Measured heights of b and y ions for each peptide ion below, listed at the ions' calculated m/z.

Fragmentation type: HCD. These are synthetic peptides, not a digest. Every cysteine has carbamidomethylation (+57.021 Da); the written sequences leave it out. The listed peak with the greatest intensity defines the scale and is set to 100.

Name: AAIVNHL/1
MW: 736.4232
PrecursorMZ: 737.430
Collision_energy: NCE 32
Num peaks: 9
143.081 2 b2
256.166 51 b3
269.161 100 y2
355.234 14 b4
383.204 64 y3
469.277 11 b5
482.272 28 y4
595.356 10 y5
606.336 36 b6

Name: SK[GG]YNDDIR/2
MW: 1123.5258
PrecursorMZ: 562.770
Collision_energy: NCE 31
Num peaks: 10
175.119 6 y1
288.203 51 y2
330.177 12 b2
403.230 6 y3
493.241 8 b3
518.257 5 y4
519.254 7 y7^2+
632.300 26 y5
795.363 100 y6
837.337 3 b6

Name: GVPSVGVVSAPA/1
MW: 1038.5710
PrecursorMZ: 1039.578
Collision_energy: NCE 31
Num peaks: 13
157.097 5 b2
187.108 24 y2
254.150 3 b3
258.145 7 y3
341.182 47 b4
440.250 100 b5
444.245 2 y5
497.272 27 b6
596.340 44 b7
695.409 23 b8
782.441 8 b9
853.478 17 b10
883.488 13 y10

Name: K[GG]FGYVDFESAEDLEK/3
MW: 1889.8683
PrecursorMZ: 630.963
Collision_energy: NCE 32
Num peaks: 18
147.113 25 y1
276.155 15 y2
389.239 22 y3
390.214 14 b2
412.701 4 b6^2+
447.235 10 b3
504.266 19 y4
610.298 39 b4
633.309 40 y5
704.346 37 y6
709.367 25 b5
791.378 100 y7
824.394 69 b6
920.421 29 y8
971.462 27 b7
1067.489 7 y9
1100.505 6 b8
1182.516 5 y10

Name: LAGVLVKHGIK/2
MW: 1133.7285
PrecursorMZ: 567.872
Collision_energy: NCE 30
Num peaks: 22
147.113 22 y1
185.128 36 b2
242.150 50 b3
260.197 2 y2
317.218 17 y3
341.218 34 b4
397.766 16 y7^2+
438.277 5 b9^2+
447.300 10 y8^2+
454.277 35 y4
475.811 84 y9^2+
494.819 5 b10^2+
511.329 72 y10^2+
553.371 6 b6
582.372 34 y5
681.441 55 y6
794.525 100 y7
875.546 10 b9
893.593 7 y8
950.615 58 y9
988.630 15 b10
1021.652 17 y10